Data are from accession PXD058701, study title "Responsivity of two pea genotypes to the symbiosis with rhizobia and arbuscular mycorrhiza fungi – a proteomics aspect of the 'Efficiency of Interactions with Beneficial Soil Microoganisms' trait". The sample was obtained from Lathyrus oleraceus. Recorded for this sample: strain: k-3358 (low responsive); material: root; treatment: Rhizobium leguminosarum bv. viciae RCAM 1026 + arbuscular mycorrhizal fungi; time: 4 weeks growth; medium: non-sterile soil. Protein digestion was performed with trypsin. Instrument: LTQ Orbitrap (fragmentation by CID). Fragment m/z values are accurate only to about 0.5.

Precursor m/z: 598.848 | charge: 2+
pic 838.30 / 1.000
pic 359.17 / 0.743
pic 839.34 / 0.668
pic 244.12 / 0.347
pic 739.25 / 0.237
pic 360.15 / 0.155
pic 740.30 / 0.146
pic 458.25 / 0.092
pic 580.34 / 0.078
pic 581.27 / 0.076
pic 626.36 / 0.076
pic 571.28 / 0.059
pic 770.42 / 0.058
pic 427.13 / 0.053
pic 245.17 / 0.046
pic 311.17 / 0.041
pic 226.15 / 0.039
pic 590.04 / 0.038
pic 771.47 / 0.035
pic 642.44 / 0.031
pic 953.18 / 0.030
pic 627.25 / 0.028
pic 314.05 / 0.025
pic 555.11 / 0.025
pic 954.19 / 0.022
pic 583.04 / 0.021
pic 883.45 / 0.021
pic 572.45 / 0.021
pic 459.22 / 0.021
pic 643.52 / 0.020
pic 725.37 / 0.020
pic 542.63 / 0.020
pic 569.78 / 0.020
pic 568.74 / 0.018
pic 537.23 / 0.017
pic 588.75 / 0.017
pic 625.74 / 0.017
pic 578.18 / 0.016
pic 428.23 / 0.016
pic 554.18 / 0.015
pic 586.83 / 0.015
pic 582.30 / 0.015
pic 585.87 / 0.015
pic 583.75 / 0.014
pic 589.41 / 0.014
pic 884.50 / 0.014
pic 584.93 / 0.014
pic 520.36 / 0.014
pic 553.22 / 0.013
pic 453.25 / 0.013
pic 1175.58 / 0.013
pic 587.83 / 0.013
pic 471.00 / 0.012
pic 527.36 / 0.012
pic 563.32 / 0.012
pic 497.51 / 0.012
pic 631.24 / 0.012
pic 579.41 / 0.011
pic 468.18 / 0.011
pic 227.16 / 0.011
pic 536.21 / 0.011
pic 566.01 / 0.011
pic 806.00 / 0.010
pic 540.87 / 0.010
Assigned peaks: 244.12 = y2 +PK; 359.17 = y3 +D; 458.25 = y4 +V; 571.28 = y5 +I; 642.44 = y6 +A; 770.42 = y7 +Q; 883.45 = y8 +L; 314.05 = b3 +(+42.01)-ASL; 427.13 = b4 +L; 555.11 = b5 +Q; 626.36 = b6 +A; 739.25 = b7 +I; 838.30 = b8 +V; 226.15 = y2-H2O; 360.15 = y3 13C; 428.23 = b4 13C; 459.22 = y4 13C; 572.45 = y5 13C; 627.25 = b6 13C; 740.30 = b7 13C; 771.47 = y7 13C; 839.34 = b8 13C; 884.50 = y8 13C
Sequence: (+42.01)-ASLLQAIVDPK
Confidence in the match: 0.99
Modified residues: acetylation on the N-terminus; Monoisotopic mass: 1195.6812 Da; Cleavages seen: 7 of 10; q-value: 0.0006; From protein: Cytochrome b-c1 complex subunit 7 (KIW84_060807, A0A9D4W0N2); Species: Pisum sativum; Observed mass: 1195.681 Da